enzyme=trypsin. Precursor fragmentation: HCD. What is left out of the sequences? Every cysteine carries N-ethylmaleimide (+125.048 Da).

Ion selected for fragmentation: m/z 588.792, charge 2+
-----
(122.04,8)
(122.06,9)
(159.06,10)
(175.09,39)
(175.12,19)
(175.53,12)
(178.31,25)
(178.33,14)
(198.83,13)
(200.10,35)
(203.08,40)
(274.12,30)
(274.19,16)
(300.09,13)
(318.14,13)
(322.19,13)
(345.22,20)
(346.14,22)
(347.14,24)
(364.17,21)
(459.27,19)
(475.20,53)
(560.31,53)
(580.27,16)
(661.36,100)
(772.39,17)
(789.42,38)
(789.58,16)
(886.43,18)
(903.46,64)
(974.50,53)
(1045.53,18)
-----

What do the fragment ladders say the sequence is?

The uncharged mass of the precursor at m/z 588.792 (2+) is 1175.569 Da.

The y ions, taken from the C-terminus, build up from water plus a proton (19.018):
y1 175.12: +156.10 = R
y2 274.19: +99.07 = V
y3 345.22: +71.03 = A
y4 459.27: +114.05 = N
y5 560.31: +101.04 = T
y6 661.36: +101.05 = T
y7 789.42: +128.06 = Q
y8 903.46: +114.04 = N
y9 974.50: +71.04 = A
y10 1045.53: +71.03 = A
From: last y ion; to: whole peptide (MH+); difference: 131.05 = M

b-ion series, N-terminus onward, starting at 1.007 (a proton):
b2 203.08: +202.07 = a gap consistent with A + M, or D + S
b3 274.12: +71.04 = A

This spectrum was matched to MAANQTTNAVR, which has a computed mass of 1175.572 Da.

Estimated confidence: very high, 99%
Matched peaks:
175.09,a2
175.12,y1
203.08,b2
274.12,b3
274.19,y2
345.22,y3
459.27,y4
560.31,y5
580.27,prec-NH3²⁺
661.36,y6
772.39,y7-NH3
789.42,y7
886.43,y8-NH3
903.46,y8
974.50,y9
1045.53,y10